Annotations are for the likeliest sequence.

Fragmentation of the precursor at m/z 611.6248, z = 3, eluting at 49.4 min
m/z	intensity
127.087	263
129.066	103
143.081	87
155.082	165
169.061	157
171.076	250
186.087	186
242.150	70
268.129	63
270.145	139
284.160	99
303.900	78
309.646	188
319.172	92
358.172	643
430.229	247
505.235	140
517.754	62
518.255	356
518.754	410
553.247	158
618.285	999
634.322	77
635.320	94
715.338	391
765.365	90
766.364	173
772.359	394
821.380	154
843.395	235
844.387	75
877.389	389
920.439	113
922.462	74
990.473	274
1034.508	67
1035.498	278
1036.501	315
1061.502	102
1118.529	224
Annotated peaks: 618.285 (y6); 358.172 (y7^2+); 772.359 (y8); 715.338 (y7); 877.389 (b10); 990.473 (b11); 127.087 (a2); 171.076 (P[Oxidation]G internal); 843.395 (y9); 1118.529 (b13); 309.646 (y6^2+); 155.082 (b2); 553.247 (b6); 505.235 (y5); 129.066 (AG internal); 1061.502 (b12); 284.160 (P[Oxidation]GL internal); 319.172 (y3); 143.081 (P[Oxidation]G-28 internal); 242.150 (GLA internal); 268.129 (b3)
Rank 1: GPP[Oxidation]GPMGPP[Oxidation]GLAGPP[Oxidation]GESGR, 0.60

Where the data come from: Sampled organism(s): Mus musculus. The sample: strain: C57BL/6J; genotype: wild type; material: peritoneum; site: distant wound; treatment: surface matrix labeling with NHS-biotin and distant injury; time: 24 hours post injury; extract: streptavidin pulldown of biotin-labeled matrix. The enzyme used for digestion was trypsin. Measured on Q Exactive HF (HCD).